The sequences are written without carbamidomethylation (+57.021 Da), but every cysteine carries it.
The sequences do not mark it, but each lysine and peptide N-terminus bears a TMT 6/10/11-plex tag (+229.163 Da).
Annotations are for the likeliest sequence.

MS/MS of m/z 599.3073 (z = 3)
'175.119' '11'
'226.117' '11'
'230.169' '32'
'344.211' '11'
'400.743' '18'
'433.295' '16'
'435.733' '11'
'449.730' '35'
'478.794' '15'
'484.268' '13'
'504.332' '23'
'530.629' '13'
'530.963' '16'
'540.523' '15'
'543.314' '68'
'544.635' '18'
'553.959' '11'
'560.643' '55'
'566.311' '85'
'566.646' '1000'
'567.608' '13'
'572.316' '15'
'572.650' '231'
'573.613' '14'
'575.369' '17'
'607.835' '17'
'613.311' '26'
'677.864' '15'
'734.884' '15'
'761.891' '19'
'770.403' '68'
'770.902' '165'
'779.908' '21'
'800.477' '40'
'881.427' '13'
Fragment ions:
433.295	y2+ +GK
504.332	y3+ +A
575.369	y4+ +A
800.477	y6+ +PQ
400.743	y6++
478.794	y7++ +R
543.314	y8++ +E
607.835	y9++ +E
344.211	b1+ +N
677.864	y11-H3PO4++
484.268	b3-H3PO4+
613.311	b4-H3PO4+
449.730	b6-H3PO4++
566.646	precursor-H3PO4+++
226.117	PQ internal
230.169	whole tag
Leading candidate: NAS(+79.97)EERPQAAGK
Posterior probability: 0.99
Mods: phosphorylation on S3
Formula: C66[13C]8H125N20[15N]2O27P
Theoretical neutral mass: 1794.9031 Da
Precursor mass error: -1.7 ppm
Intensity explained: 63%
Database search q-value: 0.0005
Protein's organism: Danio rerio
Neutral mass: 1794.900 Da
Stretches of unproven order: A2-S3, P7-Q8, G11-K12

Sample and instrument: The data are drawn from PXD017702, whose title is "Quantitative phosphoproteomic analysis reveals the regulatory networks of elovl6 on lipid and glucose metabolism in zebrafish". The sample was sourced from Danio rerio. Sample conditions: material: liver; extract: IMAC phosphopeptide enrichment; tmt mix: wild type and elovl6 knockout livers. Peptides were generated by digestion with trypsin. Fragment spectra were generated by HCD and measured on Q Exactive Plus.